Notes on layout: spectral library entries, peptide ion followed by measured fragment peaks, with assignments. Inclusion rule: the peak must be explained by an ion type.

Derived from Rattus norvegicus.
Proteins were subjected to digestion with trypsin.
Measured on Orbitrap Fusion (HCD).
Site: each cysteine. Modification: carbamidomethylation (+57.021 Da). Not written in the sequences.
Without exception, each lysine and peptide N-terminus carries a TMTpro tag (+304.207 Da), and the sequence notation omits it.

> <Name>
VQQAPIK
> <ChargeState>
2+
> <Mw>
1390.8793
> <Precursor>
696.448
m/z  Relative intensity  annotation
305.214  100  cleaved tag
376.288  45  a1
404.283  61  b1
451.320  78  y1
532.341  25  b2
632.405  8  a3
660.400  51  b3
661.457  78  y3
703.442  13  a4
731.437  38  b4
732.494  26  y4
971.582  9  y6-NH3
Estimated confidence: probable, 95%

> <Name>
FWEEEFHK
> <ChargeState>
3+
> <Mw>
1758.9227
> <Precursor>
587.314
m/z  Relative intensity  annotation
120.081  56  Imm-F
159.092  18  Imm-W
241.082  8  internal-EE-H2O
257.139  6  internal-FH-CO
259.092  7  internal-EE
285.134  11  internal-FH
294.693  57  y2++
305.214  29  cleaved tag
316.129  5  internal-WE
368.227  5  y3++
424.288  11  a1
451.320  100  y1
452.283  49  b1
570.368  4  y2-H2O
610.366  6  a2
638.361  23  b2
735.446  8  y3
739.409  4  a3
767.404  29  b3
868.452  5  a4
896.447  24  b4
997.495  6  a5
1025.490  23  b5
1026.493  23  b5 iso1
Estimated confidence: secure, 99%